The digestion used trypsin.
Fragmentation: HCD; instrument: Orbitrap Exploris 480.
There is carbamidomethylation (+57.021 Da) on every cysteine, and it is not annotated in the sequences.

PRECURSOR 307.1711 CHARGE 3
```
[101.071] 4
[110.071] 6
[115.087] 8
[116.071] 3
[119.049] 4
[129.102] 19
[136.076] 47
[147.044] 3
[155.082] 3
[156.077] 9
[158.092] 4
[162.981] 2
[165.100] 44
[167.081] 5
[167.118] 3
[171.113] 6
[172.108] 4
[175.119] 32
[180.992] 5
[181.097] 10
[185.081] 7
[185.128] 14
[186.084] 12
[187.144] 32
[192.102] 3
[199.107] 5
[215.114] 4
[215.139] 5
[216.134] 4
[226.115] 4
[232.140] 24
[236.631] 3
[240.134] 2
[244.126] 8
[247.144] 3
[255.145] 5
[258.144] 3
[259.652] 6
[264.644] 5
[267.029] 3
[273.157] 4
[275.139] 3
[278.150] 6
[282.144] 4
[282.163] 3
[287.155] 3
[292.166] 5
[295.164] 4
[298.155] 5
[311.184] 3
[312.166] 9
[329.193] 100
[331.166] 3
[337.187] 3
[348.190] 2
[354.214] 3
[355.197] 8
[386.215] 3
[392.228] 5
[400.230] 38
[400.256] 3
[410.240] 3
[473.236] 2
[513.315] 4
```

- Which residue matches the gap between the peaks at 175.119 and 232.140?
  Gap 57.021: glycine (G), residue mass 57.021.

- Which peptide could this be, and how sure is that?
  YKPTTPGR (95%)

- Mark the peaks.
  136.076,Y immonium
155.082,int PG
158.092,y1-NH3
165.100,y3²⁺
171.113,int PT-CO
175.119,y1
181.097,int PT-H2O
199.107,int PT
215.114,y2-NH3
232.140,y2
236.631,b4-H2O²⁺
275.139,b2-NH3
287.155,b5-H2O²⁺
292.166,b2
311.184,y3-H2O
312.166,y3-NH3
329.193,y3
473.236,b4-NH3

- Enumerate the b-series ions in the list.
  b2.

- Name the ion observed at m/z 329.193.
  Peak m/z 329.193 -> y3: the last 3 residues (PGR), charge 1+.

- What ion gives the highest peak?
  The annotation at m/z 329.193 is y3, which stands for the last 3 residues (PGR), charge 1+.

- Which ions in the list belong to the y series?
  y1, y2 and y3.